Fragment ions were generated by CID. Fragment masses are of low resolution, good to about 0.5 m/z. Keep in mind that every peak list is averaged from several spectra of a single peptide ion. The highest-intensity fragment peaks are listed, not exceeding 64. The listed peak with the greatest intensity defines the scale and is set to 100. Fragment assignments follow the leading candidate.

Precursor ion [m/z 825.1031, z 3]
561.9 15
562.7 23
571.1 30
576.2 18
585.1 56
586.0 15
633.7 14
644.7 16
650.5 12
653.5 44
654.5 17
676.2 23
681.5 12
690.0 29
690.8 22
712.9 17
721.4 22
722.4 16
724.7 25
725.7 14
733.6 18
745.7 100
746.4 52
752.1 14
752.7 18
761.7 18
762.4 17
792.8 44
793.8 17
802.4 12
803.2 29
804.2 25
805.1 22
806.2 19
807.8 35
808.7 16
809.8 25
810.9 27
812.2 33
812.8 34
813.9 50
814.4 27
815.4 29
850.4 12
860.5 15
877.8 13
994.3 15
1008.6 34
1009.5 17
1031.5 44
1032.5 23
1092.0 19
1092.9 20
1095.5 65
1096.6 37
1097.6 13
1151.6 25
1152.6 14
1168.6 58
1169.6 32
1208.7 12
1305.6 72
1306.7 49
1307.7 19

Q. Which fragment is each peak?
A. 721.4 [y6+], 850.4 [y7+], 1008.6 [y9+], 1095.5 [y10+], 1208.7 [y11+], 1305.6 [y12+], 653.5 [y12++], 807.8 [y15++], 860.5 [b8+], 1031.5 [b10+], 1168.6 [b11+], 690.0 [b13++], 733.6 [b14++], 762.4 [b15++], 812.8 [b16++], 994.3 [b19++], 585.1 [b11++ or b17+++], 1009.5 [y9+ M+1], 1032.5 [b10+ M+1], 1096.6 [y10+ M+1], 1169.6 [b11+ M+1], 1306.7 [y12+ M+1]

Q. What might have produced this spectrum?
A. VGTRTVFVGNHPISGTEAYIAQR (0.99)

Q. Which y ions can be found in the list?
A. y6, y7, y9, y10, y11, y12 and y15.

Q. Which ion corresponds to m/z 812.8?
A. At m/z 812.8: b16++, corresponding to the first 16 residues (VGTRTVFVGNHPISGT), charge 2+.

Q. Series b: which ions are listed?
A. b8, b10, b11, b13, b14, b15, b16 and b19.